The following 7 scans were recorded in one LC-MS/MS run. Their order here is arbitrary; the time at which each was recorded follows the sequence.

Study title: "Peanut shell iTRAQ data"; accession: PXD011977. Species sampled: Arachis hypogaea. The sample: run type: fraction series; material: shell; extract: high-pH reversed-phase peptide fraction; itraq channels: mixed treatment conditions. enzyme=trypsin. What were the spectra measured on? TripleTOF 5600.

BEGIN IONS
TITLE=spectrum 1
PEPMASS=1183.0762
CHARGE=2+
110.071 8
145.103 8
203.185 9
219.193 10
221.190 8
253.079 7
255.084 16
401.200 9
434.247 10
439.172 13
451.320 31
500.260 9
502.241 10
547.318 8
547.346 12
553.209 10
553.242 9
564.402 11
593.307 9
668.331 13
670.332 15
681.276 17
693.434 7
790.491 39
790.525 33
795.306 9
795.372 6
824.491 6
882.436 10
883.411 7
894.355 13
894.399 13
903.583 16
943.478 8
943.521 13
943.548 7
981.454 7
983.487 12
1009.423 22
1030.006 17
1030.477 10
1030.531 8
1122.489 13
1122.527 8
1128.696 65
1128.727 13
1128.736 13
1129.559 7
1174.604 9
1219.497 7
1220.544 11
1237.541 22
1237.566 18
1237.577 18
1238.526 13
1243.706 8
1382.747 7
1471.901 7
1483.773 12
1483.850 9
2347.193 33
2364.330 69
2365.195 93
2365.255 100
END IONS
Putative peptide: [+42.0106]-MQHNQNVDIDPQLPEIK[+304.2054], probability 99%
Annotated peaks: imm(H) at 110.07, b3 at 439.17, y1 at 451.32, b4 at 553.21, b9-NH3++ at 553.24, y2 at 564.40, b5 at 681.28, y3 at 693.43, y4 at 790.49, b6 at 795.31, b7 at 894.40, y5 at 903.58, b8 at 1009.42, b9 at 1122.49, y7 at 1128.70, precursor-NH3++ at 1174.60, b10-H2O at 1219.50, b10 at 1237.54, y8 at 1243.71, precursor at 2365.20
Recorded at 28.4 min

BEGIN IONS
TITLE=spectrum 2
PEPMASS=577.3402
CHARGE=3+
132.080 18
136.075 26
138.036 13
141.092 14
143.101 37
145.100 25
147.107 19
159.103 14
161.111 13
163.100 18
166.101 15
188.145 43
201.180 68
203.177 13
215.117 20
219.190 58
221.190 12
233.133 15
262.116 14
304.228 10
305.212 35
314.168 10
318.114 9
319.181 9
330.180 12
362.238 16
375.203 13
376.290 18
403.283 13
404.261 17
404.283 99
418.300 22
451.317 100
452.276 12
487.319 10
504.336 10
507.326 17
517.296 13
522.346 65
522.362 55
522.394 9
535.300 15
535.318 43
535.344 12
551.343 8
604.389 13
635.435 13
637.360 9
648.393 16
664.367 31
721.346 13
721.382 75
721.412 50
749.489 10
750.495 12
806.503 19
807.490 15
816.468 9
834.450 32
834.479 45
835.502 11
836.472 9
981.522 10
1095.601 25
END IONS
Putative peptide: [+304.2054]-VMEGLFNLAK[+304.2054], probability 99%
Annotated peaks: whole tag at 305.21, int. MEG at 318.11, int. LFN at 375.20, a1 at 376.29, b1 at 404.28, y1 at 451.32, a2 at 507.33, y2 at 522.36, b2 at 535.32, y3 at 635.44, b3 at 664.37, b4 at 721.38, y4 at 749.49, b5-H2O at 816.47, b5 at 834.48, b6 at 981.52, b7 at 1095.60
Recorded at 44.6 min

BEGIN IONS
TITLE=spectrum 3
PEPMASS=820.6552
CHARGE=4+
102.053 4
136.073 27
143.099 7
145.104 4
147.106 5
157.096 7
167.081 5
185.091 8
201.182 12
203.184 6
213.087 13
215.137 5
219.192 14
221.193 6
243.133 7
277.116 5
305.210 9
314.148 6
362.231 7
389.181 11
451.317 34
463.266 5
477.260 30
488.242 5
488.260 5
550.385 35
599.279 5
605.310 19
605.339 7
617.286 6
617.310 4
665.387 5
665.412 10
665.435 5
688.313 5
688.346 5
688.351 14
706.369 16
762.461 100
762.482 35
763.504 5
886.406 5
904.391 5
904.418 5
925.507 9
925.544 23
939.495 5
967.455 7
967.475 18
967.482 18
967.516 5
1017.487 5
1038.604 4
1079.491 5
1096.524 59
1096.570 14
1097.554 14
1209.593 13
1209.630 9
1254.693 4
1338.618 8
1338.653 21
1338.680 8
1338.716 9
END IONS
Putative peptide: [+304.2054]-GDQTNFEIEPSFGVEASELYPDVK[+304.2054], probability 99%
Annotated peaks: int. GV at 157.10, int. PS-H2O at 167.08, int. PS at 185.09, int. PD at 213.09, int. EI-CO at 215.14, int. EI at 243.13, int. FE at 277.12, whole tag at 305.21, b1 at 362.23, int. PSFG at 389.18, y1 at 451.32, y5++ at 463.27, b2 at 477.26, y2 at 550.39, b3 at 605.31, y3 at 665.41, b4-H2O at 688.35, b4 at 706.37, y4 at 762.46, y5 at 925.54, b6 at 967.48, y6 at 1038.60, b7-NH3 at 1079.49, b7 at 1096.52, b8 at 1209.59, y8 at 1254.69, b9 at 1338.65
Recorded at 43.3 min

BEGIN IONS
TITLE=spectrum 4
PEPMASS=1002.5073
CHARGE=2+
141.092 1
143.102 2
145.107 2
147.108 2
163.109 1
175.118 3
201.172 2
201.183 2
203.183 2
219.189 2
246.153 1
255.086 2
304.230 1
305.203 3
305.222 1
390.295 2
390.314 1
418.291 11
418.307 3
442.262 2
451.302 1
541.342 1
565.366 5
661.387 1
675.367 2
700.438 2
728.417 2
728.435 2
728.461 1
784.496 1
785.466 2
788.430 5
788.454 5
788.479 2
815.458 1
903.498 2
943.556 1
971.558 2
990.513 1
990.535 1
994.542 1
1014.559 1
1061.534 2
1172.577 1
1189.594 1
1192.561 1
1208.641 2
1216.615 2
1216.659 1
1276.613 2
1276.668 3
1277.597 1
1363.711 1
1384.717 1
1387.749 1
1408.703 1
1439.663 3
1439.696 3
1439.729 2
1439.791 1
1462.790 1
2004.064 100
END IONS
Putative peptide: [+304.2054]-LFYSQASDLGIQMAR, probability 99%
Annotated peaks: y1 at 175.12, y2 at 246.15, a1 at 390.30, b1 at 418.29, b2 at 565.37, y6 at 675.37, a3 at 700.44, b3 at 728.44, y7 at 788.45, b4 at 815.46, y9 at 990.51, b6 at 1014.56, y10 at 1061.53, y11-NH3 at 1172.58, y11 at 1189.59, b8 at 1216.62, y12 at 1276.61, y13 at 1439.70, precursor at 2004.06
Recorded at 38.0 min

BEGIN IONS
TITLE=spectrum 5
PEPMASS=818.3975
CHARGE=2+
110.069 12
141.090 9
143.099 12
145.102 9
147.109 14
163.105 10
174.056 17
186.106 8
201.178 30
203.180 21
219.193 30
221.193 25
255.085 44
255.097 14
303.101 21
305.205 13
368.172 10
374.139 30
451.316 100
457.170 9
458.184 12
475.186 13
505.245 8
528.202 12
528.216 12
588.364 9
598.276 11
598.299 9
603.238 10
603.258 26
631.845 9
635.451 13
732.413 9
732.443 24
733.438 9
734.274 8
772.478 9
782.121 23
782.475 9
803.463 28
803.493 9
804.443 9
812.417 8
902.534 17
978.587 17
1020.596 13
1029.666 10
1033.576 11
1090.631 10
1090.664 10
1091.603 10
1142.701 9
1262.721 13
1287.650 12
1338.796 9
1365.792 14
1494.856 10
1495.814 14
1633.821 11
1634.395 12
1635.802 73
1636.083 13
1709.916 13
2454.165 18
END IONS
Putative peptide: [+42.0106]-MEATAGMVAGSHK[+304.2054], probability 99%
Annotated peaks: imm(H) at 110.07, b1 at 174.06, b2 at 303.10, b3 at 374.14, y1 at 451.32, b4-H2O at 457.17, b4 at 475.19, b5-H2O at 528.22, b6 at 603.24, y10++ at 631.85, y4 at 732.44, b7 at 734.27, y5 at 803.46, y6 at 902.53, y7 at 1033.58, precursor at 1635.80
Recorded at 16.1 min

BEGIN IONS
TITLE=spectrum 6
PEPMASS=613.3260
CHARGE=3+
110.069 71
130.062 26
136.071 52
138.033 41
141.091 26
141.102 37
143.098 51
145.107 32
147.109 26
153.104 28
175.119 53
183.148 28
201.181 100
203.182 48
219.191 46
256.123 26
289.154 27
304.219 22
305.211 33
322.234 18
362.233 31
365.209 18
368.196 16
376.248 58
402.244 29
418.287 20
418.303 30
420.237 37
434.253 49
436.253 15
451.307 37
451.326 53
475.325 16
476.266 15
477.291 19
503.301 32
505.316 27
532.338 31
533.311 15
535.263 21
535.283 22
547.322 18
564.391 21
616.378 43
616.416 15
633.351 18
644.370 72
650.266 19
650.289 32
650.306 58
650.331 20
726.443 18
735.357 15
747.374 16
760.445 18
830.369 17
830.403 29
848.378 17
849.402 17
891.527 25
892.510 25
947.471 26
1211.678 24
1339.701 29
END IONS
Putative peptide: [+304.2054]-DDDPTVFQLTIGGR, probability 99%
Annotated peaks: y1 at 175.12, whole tag at 305.21, y4 at 402.24, b1 at 420.24, y5 at 503.30, b2 at 535.26, y6 at 616.38, b3 at 650.29, b5-H2O at 830.37, b5 at 848.38, b6 at 947.47
Recorded at 32.5 min

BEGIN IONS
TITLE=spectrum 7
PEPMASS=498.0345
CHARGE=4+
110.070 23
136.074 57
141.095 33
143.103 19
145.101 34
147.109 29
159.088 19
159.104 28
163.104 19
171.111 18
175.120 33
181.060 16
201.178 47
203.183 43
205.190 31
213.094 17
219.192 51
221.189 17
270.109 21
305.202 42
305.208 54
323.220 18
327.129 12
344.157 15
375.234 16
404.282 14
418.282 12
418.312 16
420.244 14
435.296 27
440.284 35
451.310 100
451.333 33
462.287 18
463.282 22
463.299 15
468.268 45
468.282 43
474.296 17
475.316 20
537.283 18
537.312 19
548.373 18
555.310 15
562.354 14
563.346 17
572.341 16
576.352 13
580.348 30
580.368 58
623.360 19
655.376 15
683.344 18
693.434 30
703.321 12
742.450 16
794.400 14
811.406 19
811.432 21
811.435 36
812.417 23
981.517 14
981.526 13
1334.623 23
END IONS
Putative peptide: [+304.2054]-YSQQVAESVLEK[+304.2054], probability 99%
Annotated peaks: imm(Y) at 136.07, int. SQQ at 344.16, y5++ at 440.28, y1 at 451.31, b1 at 468.28, b2 at 555.31, y2-H2O at 562.35, y2-NH3 at 563.35, y2 at 580.37, a3 at 655.38, y3 at 693.43, b4-NH3 at 794.40, b4 at 811.43, b6 at 981.53
Recorded at 23.6 min